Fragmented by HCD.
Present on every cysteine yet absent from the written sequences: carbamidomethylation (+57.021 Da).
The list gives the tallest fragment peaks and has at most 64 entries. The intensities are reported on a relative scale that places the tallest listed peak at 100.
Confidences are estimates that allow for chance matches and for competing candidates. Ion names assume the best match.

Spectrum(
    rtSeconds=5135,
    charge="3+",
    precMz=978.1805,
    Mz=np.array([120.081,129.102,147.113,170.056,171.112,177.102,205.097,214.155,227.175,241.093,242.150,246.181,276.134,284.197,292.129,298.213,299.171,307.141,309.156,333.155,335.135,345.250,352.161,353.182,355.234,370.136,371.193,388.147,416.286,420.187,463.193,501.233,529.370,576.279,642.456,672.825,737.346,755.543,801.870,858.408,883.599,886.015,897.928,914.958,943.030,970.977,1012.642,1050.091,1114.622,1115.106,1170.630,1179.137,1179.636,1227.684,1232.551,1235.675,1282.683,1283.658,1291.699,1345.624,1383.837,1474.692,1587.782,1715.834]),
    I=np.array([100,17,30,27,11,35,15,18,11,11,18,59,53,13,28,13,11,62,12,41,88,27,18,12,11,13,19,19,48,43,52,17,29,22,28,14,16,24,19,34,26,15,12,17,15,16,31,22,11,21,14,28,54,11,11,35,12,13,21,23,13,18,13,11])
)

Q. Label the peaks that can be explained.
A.
Imm-F: 120.08
y_1-18: 129.10
y_1: 147.11
b_2-18: 170.06
int(AV): 171.11
int(GF-28): 177.10
int(GF): 205.10
int(QI-28): 214.16
int(LL): 227.18
int(QI): 242.15
y_2: 246.18
int(FQ): 276.13
int(LAV): 284.20
int(LLA): 298.21
a_3: 307.14
int(GFQ): 333.16
b_3: 335.14
y_3: 345.25
int(QIE-18): 353.18
int(QLL): 355.23
int(QIE): 371.19
y_4: 416.29
b_4: 463.19
y_5: 529.37
b_5: 576.28
y_6: 642.46
y_7: 755.54
y_8: 883.60
y_17^2: 943.03
y_9: 1012.64
y_19^2: 1050.09
y_20^2: 1114.62
y_21-17^2: 1170.63
y_21^2: 1179.14
y_21^2+i: 1179.64
y_22^2: 1235.68
y_13: 1383.84

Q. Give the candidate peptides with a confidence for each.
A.
1) (+43.01)-SGFQIEETIDRETSGNLEQLLLAVVK, probability 99%